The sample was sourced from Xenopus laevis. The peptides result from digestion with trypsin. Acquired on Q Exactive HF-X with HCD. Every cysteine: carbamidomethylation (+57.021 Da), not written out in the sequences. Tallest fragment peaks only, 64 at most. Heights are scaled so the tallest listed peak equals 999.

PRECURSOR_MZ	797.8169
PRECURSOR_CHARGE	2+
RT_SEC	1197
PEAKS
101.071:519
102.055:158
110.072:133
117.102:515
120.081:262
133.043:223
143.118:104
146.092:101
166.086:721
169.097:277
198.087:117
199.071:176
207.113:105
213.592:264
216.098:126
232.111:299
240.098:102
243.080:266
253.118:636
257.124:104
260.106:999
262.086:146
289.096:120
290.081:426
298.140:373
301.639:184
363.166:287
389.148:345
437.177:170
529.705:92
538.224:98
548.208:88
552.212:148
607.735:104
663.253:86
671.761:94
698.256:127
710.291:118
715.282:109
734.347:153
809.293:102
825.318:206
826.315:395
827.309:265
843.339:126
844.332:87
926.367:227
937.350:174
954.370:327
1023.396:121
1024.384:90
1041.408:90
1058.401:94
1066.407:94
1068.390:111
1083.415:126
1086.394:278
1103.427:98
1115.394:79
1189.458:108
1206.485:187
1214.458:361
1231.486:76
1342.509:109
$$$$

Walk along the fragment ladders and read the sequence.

The neutral mass is 1593.619 Da for the 2+ precursor at m/z 797.8169.

y series from the C-terminal end, starting value H2O + H+ (19.018):
y1 166.086: +147.068 = F
y2 253.118: +87.032 = S
y(n) 1206.485: +953.367 = a gap, left open
Between the last y ion and the whole peptide (MH+): 388.14 = a gap, left open

Reading the b ions from the N-terminus, with a proton (1.007) as the start:
b2 260.106: +259.099 = a gap that could be C(+57.02) + V, or M + Q
b3 389.148: +129.042 = E
b(n) 710.291: +321.143 = a gap, left open
b(n) 825.318: +115.027 = D
b(n) 926.367: +101.049 = T
b(n) 1086.394: +160.027 = C(+57.02)
b(n) 1214.458: +128.064 = Q
b(n) 1342.509: +128.051 = Q
Delta mass, final b ion to full peptide (MH+ minus water): 234.11 = a gap that could be A + Y, or F + S, or H + P

Together the steps give <gap 259.099>E<gap 321.143>DTCQQSF, with each open stretch written as its mass.

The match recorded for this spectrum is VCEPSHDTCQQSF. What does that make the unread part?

VC[Carbamidomethyl] weighs 259.099, for the gap of 259.099.
PSH weighs 321.144, for the gap of 321.143.
Whole peptide: calculated 1593.619 Da, measured 1593.619.

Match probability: 0.99
Annotated peaks:
* 166.086 = y_1
* 253.118 = y_2
* 1206.485 = y_10
* 260.106 = b_2
* 389.148 = b_3
* 710.291 = b_6
* 825.318 = b_7
* 926.367 = b_8
* 1086.394 = b_9
* 1214.458 = b_10
* 607.735 = b_10++
* 1342.509 = b_11
* 671.761 = b_11++
* 715.282 = b_12++
* 363.166 = y_3-H2O
* 1189.458 = y_10-NH3
* 1068.390 = b_9-H2O
* 663.253 = b_11-NH3++
* 232.111 = a_2
* 1058.401 = a_9
* 198.087 = internal QS-H2O
* 216.098 = internal QS
* 257.124 = internal QQ
* 262.086 = internal TC
* 289.096 = internal CQ
* 290.081 = internal CE
* 437.177 = internal PSHD
* 538.224 = internal PSHDT
* 698.256 = internal PSHDTC
* 101.071 = immonium Q
* 102.055 = immonium E
* 110.072 = immonium H
* 120.081 = immonium F
* 133.043 = immonium C(cam)